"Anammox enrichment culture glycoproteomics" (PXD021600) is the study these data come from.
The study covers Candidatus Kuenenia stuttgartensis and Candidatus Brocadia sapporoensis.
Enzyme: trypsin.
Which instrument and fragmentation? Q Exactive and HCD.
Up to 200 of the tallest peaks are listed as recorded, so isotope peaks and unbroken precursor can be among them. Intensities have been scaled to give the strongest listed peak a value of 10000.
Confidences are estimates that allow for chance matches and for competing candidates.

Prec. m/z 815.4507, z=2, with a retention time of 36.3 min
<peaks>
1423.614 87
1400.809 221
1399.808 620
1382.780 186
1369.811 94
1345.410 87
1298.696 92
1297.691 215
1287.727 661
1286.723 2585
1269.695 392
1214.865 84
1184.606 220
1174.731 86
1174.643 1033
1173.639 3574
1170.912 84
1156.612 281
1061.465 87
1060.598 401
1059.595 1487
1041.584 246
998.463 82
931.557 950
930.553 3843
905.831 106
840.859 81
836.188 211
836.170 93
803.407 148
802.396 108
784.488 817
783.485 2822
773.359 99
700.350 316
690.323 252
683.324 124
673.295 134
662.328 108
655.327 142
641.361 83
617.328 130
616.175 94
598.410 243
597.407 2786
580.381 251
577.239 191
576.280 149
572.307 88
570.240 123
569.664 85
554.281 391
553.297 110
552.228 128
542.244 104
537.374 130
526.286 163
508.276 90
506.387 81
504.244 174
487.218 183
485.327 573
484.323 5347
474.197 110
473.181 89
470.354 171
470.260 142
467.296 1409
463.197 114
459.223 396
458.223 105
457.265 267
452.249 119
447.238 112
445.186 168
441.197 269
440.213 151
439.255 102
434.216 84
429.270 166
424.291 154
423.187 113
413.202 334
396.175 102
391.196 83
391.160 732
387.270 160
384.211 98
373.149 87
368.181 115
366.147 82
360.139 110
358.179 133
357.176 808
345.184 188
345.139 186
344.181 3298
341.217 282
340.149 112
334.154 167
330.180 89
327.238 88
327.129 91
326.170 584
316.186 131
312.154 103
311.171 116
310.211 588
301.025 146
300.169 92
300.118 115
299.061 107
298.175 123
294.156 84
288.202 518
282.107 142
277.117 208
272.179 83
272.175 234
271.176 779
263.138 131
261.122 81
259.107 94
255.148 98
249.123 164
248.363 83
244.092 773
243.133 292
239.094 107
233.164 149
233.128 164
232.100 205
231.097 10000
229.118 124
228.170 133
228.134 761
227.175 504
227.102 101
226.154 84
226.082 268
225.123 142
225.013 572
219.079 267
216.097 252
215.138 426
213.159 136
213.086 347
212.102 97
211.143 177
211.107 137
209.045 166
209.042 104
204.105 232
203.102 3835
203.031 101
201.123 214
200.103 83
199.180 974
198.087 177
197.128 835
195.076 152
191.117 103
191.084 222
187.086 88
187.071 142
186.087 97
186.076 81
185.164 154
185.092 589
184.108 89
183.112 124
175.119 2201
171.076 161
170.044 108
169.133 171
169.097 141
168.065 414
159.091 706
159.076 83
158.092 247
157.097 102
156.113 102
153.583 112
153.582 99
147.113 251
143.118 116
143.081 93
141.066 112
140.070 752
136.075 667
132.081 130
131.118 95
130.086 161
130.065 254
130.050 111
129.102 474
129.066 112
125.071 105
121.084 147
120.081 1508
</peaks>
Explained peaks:
mz,ion
231.097,b2
484.323,y4
930.553,y7
203.102,a2
1173.639,y9
344.181,b3
783.485,y6
597.407,y5
1286.723,y10
175.119,y1
120.081,immonium F
1059.595,y8
467.296,y4-NH3
1174.643,y9 isotope
199.180,IL-CO internal
931.557,y7 isotope
197.128,PV internal
784.488,y6 isotope
357.176,LNE internal
271.176,y2-NH3
244.092,NE internal
228.134,LN internal
391.160,NEF internal
159.091,immonium W
1287.727,y10 isotope
1399.808,y11
310.211,LPV internal
326.170,b3-H2O
485.327,y4 isotope
288.202,y2
227.175,IL internal
215.138,EI-CO internal
1060.598,y8 isotope
1269.695,y10-NH3
554.281,b5-NH3
213.086,b2-H2O
700.350,b6
243.133,EI internal
341.217,ILN internal
1156.612,y9-NH3
226.082,NE-H2O internal
457.265,b4
216.097,NE-CO internal
580.381,y5-NH3
158.092,y1-NH3
1041.584,y8-H2O
598.410,y5 isotope
272.175,WL-CO internal
204.105,a2 isotope
1400.809,y11 isotope
277.117,EF internal
232.100,b2 isotope
577.239,NEFW internal
345.184,b3 isotope
1382.780,y11-NH3
211.143,LP internal
504.244,LNEF internal
169.133,PV-CO internal
445.186,EFW-H2O internal
334.154,FW internal
429.270,a4
249.123,EF-CO internal
387.270,y3
185.164,VI-CO internal
576.280,EFWL internal
121.084,immonium F isotope
470.260,EILN internal
225.123,EI-H2O internal
213.159,VI internal
358.179,LNE internal isotope
316.186,a3
683.324,b6-NH3
463.197,EFW internal
447.238,FWL internal
553.297,b5-H2O
439.255,b4-H2O
259.107,EF-H2O internal
300.169,WL internal
373.149,NEF-H2O internal
272.179,y2-NH3 isotope
Leading candidate: TEILNEFWLPVIR
ID confidence: 0.99
Modifications: none
Theoretical neutral mass: 1628.8926 Da
Error: -3.5 ppm
Bonds covered: 11 of 12
Precursor neutral mass: 1628.887 Da
Residues whose order the peaks leave open: T1-E2